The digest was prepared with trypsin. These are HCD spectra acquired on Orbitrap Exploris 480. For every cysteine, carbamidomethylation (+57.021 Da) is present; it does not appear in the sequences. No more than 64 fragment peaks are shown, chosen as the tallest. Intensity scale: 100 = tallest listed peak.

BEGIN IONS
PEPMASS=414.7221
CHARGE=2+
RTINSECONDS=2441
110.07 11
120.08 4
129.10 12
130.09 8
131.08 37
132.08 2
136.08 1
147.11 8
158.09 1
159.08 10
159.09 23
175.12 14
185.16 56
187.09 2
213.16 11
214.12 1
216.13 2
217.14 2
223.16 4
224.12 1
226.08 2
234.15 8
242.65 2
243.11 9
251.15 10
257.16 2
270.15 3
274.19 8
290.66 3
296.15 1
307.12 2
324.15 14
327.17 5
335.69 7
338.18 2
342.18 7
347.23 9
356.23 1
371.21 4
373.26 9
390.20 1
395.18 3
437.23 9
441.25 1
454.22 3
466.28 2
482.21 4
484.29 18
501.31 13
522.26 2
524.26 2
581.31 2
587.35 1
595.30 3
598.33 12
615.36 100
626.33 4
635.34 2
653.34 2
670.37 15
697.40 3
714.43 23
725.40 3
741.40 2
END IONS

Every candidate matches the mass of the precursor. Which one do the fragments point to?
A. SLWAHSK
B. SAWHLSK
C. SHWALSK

B
Series b and y, matched ions: 5 for A, 12 for B and 7 for C.

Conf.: very strong
Ions assigned: 131.08 [a2], 159.09 [W immonium], 484.29 [y4], 670.37 [y5], 129.10 [y1-H2O], 110.07 [H immonium], 159.08 [b2], 437.23 [int. WHL], 347.23 [y3], 147.11 [y1], 130.09 [y1-NH3], 234.15 [y2], 335.69 [y5++], 327.17 [y5-NH3++], 371.21 [y6++], 482.21 [b4], 595.30 [b5], 395.18 [int. AWH], 454.22 [a4], 466.28 [y4-H2O], 741.40 [y6], 338.18 [int. HLS], 524.26 [int. WHLS], 242.65 [y4++], 216.13 [y2-H2O], 653.34 [y5-NH3]
Further peaks fit a co-eluting peptide: LVNQVVR (2+), giving 175.12 [y1], 213.16 [b2], 274.19 [y2], 373.26 [y3], 501.31 [y4], 615.36 [y5], 714.43 [y6]